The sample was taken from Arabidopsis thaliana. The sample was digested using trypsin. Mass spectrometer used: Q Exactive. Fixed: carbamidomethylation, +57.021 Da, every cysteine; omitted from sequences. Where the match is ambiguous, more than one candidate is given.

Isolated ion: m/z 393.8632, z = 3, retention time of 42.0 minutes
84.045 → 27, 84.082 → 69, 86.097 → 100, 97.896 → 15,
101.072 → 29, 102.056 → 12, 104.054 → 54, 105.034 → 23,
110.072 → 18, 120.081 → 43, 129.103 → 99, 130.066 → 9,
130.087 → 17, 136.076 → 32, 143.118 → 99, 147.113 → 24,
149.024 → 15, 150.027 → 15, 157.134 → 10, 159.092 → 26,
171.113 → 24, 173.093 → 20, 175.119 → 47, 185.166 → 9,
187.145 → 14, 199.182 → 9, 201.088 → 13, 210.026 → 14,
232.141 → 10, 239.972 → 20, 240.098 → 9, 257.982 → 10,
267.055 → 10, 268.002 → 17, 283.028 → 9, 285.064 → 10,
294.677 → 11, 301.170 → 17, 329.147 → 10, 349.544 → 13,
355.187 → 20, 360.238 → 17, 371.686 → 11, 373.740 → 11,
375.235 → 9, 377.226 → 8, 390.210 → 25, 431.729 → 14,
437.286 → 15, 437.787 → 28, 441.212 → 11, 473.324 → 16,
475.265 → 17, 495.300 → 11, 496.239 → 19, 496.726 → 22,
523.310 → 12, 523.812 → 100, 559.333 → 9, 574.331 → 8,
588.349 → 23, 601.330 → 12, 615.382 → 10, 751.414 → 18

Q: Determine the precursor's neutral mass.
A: Multiplying (m/z − 1.00728) by 3 gives a neutral mass of 1178.568 Da.

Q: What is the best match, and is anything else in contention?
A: GLQGDSFDGRK [0.99]

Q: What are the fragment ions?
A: 84.05 (Imm-Q-NH3), 84.08 (Imm-K-NH3), 86.10 (Imm-L/I), 101.07 (Imm-Q), 120.08 (Imm-F), 129.10 (y1-H2O), 130.09 (y1-NH3), 143.12 (a2), 147.11 (y1), 171.11 (b2), 355.19 (y6²⁺), 360.24 (y3), 441.21 (y8²⁺), 475.27 (y4), 496.24 (y9-H2O²⁺), 496.73 (y9-NH3²⁺)